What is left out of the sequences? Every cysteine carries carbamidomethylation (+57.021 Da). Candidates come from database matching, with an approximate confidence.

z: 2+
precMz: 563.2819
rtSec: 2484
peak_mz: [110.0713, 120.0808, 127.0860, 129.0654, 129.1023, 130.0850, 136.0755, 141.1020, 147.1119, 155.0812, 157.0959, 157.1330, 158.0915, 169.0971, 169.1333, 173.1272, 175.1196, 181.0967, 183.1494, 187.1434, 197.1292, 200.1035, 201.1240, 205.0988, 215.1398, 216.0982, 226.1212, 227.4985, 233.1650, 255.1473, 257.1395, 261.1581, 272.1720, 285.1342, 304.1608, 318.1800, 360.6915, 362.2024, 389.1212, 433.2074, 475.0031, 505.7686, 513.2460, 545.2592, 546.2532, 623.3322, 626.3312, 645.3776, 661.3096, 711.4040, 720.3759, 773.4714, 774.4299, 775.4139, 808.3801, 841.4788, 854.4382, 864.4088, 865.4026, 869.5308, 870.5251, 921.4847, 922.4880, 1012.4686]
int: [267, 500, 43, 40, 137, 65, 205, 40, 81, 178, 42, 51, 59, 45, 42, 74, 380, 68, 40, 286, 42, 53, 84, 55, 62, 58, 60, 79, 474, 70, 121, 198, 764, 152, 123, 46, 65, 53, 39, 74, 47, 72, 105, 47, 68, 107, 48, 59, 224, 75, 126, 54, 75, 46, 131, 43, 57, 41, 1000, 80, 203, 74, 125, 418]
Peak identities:
175.1196  y1 +R
304.1608  y2 +E
433.2074  y3 +E
661.3096  y5 +VE
808.3801  y6 +F
865.4026  y7 +G
1012.4686  y8 +F
261.1581  b2 +IF
318.1800  b3 +G
158.0915  y1-NH3
233.1650  a2
120.0808  imm F
Best candidate: IFGFVEEER
Estimated confidence: almost certain, 99%
Not ruled out: none
Modified residues: none
Molecular formula: C52H76N12O16
Error: -0.9 ppm
Matched intensity: 42%
Backbone bonds with an ion: 7 of 8
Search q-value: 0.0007
Residues whose order the peaks leave open: V5-E6

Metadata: The sample material stems from Bos taurus. Conditions of this sample: strain: Holstein; material: rumen epithelium. The digesting enzyme was trypsin. Acquisition details: instrument Q Exactive HF, fragmentation HCD.